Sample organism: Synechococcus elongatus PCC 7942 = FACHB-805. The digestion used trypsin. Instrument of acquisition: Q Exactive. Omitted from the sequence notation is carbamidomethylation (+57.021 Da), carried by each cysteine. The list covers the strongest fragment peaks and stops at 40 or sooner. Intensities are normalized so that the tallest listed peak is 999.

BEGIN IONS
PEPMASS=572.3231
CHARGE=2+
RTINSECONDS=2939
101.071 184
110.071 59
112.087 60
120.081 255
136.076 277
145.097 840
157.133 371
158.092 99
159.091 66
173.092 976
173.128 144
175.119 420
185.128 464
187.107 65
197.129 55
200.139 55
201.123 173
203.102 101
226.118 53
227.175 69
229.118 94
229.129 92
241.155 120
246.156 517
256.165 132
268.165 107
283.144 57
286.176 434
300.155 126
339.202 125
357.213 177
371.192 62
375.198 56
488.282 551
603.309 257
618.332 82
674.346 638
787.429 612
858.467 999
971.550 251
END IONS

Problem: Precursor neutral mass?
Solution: A neutral mass of 1142.632 Da follows from (m/z − 1.00728) × 2.

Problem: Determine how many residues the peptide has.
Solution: 11 residues long.

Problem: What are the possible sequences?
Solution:
1) TAIALADLEAR - very high

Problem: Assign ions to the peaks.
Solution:
Imm-R-NH3: 112.087
a2: 145.097
int(AI-CO): 157.133
y1-NH3: 158.092
b2: 173.092
y1: 175.119
int(AI): 185.128
int(DL-CO): 201.123
int(DL): 229.118
y2-NH3: 229.129
y2: 246.156
int(AIA): 256.165
b3-H2O: 268.165
b3: 286.176
int(LAD): 300.155
b4-H2O: 339.202
b4: 357.213
int(ALAD): 371.192
y3: 375.198
y4: 488.282
y5: 603.309
y6: 674.346
y7: 787.429
y8: 858.467
y9: 971.550